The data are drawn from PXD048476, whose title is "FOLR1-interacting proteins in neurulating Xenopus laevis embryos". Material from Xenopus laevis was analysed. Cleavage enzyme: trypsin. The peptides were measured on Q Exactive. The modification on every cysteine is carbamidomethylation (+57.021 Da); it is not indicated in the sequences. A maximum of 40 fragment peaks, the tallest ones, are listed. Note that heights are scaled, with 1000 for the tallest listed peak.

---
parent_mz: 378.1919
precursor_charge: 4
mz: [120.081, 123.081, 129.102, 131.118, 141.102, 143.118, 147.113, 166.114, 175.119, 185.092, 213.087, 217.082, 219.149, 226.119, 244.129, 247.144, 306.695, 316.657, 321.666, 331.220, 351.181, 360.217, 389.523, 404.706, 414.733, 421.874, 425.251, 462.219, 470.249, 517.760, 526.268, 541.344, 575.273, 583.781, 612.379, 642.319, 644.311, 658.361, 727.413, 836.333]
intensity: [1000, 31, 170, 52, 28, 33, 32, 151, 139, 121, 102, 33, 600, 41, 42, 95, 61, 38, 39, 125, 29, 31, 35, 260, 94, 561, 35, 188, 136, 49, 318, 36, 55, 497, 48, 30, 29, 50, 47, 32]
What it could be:
#1 FVPDKDFSGADRR - near certain, 99%
Chemical formula: C66H100N20O21 | Calculated monoisotopic mass: 1508.7372 Da | Intensity explained: 80% | Backbone bonds with an ion: 7 of 12 | Neutral mass: 1508.738 Da
Labelled peaks:
m/z 120.08: imm F
m/z 166.11: y2++
m/z 175.12: y1
m/z 185.09: int(PD-CO)
m/z 213.09: int(PD)
m/z 219.15: a2
m/z 244.13: int(DK)
m/z 247.14: b2
m/z 316.66: y11++++
m/z 331.22: y2
m/z 351.18: y9+++
m/z 389.52: y10+++
m/z 404.71: y7++
m/z 421.87: y11+++
m/z 462.22: y8++
m/z 526.27: y9++
m/z 575.27: y10-NH3++
m/z 583.78: y10++
m/z 644.31: y6-NH3